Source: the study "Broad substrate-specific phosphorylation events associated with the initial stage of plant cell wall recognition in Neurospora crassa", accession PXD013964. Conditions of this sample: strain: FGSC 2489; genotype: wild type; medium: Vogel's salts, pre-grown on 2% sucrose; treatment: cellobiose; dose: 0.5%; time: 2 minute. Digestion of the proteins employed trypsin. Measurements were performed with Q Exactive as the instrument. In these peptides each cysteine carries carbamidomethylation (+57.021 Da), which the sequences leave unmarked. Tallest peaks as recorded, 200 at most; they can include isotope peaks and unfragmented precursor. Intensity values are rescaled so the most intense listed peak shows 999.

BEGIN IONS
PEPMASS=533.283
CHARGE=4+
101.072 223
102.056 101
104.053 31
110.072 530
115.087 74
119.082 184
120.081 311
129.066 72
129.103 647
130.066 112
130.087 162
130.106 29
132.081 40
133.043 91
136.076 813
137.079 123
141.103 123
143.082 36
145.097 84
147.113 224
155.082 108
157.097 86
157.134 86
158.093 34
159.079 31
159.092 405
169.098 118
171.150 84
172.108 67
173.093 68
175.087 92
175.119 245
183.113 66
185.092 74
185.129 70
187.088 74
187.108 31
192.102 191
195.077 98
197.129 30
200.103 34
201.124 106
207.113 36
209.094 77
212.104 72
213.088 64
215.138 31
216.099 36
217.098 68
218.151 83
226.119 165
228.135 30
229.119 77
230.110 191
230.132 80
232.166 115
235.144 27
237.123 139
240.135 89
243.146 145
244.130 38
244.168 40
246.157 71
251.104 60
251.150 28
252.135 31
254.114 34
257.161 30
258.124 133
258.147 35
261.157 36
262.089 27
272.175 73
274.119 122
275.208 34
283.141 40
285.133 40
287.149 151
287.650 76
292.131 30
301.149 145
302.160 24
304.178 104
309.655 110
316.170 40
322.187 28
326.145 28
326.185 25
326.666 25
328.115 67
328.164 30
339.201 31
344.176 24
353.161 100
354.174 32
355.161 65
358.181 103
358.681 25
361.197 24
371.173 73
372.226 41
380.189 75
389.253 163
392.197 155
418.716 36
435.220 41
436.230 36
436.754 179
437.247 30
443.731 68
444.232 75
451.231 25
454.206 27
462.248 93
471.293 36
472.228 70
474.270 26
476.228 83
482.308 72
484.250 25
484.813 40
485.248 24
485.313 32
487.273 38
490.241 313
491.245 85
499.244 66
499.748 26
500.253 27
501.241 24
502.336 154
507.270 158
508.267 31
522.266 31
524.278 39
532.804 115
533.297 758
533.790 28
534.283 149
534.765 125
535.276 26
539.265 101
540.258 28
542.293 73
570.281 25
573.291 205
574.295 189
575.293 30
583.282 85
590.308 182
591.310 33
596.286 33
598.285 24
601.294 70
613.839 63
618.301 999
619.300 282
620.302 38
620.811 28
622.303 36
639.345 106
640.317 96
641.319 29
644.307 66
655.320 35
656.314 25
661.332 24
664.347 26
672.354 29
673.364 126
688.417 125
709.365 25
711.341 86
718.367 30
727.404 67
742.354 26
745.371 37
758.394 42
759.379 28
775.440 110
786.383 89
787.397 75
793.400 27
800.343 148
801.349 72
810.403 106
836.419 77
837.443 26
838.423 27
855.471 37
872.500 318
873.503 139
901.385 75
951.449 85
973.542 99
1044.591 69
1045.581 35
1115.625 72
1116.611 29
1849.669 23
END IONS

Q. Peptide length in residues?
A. It contains 19 residues.

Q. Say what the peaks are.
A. 101.072 imm Q; 102.056 imm E; 120.081 imm F; 129.103 y1-H2O; 130.087 y1-NH3; 130.106 y1-H2O iso1; 147.113 y1; 159.092 imm W; 226.119 internal AAT-H2O; 244.130 internal AAT; 275.208 y2; 283.141 internal ATQ-H2O; 287.149 b2-NH3; 301.149 internal ATQ; 304.178 b2; 309.655 b5²⁺; 344.176 b3-NH3; 353.161 internal PSW-H2O; 355.161 internal EQP; 358.181 b6²⁺; 358.681 b6²⁺ iso1; 361.197 b3; 371.173 internal PSW; 372.226 y3-NH3; 389.253 y3; 435.220 b8-H2O²⁺; 436.754 y7²⁺; 462.248 a4; 472.228 b4-H2O; 487.273 y8²⁺; 490.241 b4; 491.245 b4 iso1; 499.244 b9-H2O²⁺; 499.748 b9-H2O²⁺ iso1; 500.253 b9-H2O²⁺ iso2; 502.336 y4; 570.281 b11-H2O²⁺; 590.308 a5; 591.310 a5 iso1; 618.301 b5; 619.300 b5 iso1; 620.302 b5 iso2; 688.417 y5; 758.394 a7; 775.440 y6; 786.383 b7; 855.471 y7-NH3; 872.500 y7; 873.503 y7 iso1; 973.542 y8; 1044.591 y9; 1115.625 y10

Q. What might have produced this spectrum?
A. FRGEQPATQAATPSWINKK, probability 0.99

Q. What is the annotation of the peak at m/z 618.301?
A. You are looking at b5 at m/z 618.301, which corresponds to the first 5 residues (FRGEQ), charge 1+.